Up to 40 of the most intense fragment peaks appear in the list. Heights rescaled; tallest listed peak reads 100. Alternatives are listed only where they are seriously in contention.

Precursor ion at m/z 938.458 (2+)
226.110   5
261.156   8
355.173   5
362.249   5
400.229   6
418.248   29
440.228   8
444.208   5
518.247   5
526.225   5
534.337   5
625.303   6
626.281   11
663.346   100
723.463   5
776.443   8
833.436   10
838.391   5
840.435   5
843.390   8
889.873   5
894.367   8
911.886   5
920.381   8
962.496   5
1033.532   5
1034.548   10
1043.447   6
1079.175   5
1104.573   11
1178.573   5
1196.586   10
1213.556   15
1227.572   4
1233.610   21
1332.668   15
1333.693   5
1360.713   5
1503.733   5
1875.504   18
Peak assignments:
261.156 y2+ +NK
663.346 y6+
776.443 y7+ +L
833.436 y8+ +G
962.496 y9+ +E
1033.532 y10+ +A
1104.573 y11+ +A
1233.610 y12+ +E
1332.668 y13+ +V
1503.733 y15+ +GN
843.390 b9+
1043.447 b11+ +AE
1213.556 b13+ +GL
526.225 b6-H2O+
625.303 b7-H2O+
626.281 b7-NH3+
Peptide: GSVEGNVEAAEGLPGTFNK
Confidence in the match: very high
Calculated monoisotopic mass: 1874.9010 Da
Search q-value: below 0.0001
Residues whose order the peaks leave open: G1-E4, G5-N6, P14-F17, N18-K19

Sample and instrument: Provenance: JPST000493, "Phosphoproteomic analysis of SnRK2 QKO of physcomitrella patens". Sample details: organism: Physcomitrella patens. Digestion: trypsin. Instrument: TripleTOF 5600.